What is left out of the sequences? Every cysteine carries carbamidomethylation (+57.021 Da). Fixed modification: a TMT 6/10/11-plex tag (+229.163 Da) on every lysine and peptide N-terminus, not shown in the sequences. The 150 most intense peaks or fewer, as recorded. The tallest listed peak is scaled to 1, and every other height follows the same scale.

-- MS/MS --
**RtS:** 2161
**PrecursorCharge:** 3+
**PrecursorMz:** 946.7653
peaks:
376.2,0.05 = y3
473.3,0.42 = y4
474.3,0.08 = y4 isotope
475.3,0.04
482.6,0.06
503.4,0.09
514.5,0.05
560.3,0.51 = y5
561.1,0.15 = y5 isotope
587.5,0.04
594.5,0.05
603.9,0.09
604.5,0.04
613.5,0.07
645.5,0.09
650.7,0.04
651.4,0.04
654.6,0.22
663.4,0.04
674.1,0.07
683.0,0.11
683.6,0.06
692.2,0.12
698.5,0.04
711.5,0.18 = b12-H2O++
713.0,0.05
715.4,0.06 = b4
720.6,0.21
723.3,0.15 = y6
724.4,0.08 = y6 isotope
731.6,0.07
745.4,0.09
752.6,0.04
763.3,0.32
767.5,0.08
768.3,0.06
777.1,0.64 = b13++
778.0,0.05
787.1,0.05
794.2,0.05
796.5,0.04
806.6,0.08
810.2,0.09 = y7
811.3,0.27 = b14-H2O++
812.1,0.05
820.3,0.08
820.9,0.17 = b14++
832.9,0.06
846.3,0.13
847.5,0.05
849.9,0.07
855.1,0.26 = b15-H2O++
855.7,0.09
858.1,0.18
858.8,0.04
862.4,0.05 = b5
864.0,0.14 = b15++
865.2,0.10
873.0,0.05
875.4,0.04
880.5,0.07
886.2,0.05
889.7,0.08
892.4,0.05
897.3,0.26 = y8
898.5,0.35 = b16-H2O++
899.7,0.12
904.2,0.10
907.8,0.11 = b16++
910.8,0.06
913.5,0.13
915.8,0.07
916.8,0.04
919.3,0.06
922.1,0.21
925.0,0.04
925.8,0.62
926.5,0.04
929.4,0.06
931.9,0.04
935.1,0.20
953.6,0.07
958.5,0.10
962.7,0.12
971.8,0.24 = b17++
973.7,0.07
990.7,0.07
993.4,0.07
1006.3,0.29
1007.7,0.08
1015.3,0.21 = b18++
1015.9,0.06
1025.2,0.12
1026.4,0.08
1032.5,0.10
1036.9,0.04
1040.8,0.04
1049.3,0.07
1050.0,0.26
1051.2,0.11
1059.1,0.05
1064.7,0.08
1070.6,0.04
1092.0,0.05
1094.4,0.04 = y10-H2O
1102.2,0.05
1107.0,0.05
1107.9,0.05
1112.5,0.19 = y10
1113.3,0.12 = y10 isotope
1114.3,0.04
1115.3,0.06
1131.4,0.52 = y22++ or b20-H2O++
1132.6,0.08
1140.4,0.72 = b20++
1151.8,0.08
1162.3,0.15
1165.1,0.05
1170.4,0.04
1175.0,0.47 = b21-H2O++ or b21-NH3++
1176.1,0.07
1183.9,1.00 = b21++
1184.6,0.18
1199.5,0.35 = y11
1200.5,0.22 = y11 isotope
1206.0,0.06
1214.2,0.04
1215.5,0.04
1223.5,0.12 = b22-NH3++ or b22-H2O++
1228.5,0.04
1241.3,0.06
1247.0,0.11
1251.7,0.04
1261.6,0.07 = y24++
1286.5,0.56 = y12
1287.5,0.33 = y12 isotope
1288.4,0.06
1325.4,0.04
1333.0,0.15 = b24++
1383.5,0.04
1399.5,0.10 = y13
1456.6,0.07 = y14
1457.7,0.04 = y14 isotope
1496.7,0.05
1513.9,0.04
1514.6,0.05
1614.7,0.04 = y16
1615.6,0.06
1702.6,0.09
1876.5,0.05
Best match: SNM(+15.99)HFTSSSTGGLSSSQSSYSPSNR [0.99]
Intensity explained: 51%
Backbone bonds with an ion: 17 of 24
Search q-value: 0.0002
Taxon: Homo sapiens
Precursor neutral mass: 2837.274 Da
Order taken from the database: N2-H4, T6-S9, T10-G11, S23-N24

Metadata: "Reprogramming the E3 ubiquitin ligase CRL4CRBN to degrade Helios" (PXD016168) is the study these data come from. Sample origin: Homo sapiens. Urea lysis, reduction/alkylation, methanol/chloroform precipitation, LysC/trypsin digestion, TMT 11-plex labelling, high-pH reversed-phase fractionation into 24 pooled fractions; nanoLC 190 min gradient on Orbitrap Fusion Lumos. Conditions of this sample: run type: fraction series; strain: Jurkat; material: cells; health: T-cell acute lymphoblastic leukemia cell line; time: 4 hours; tmt channels: vehicle (DMSO) x3, ALV1 1 µM, ALV2 1 µM; fraction: 5. Protease: trypsin. Note that the data were acquired on Orbitrap Fusion Lumos with CID fragmentation. Expect fragment mass errors of up to 0.5 m/z.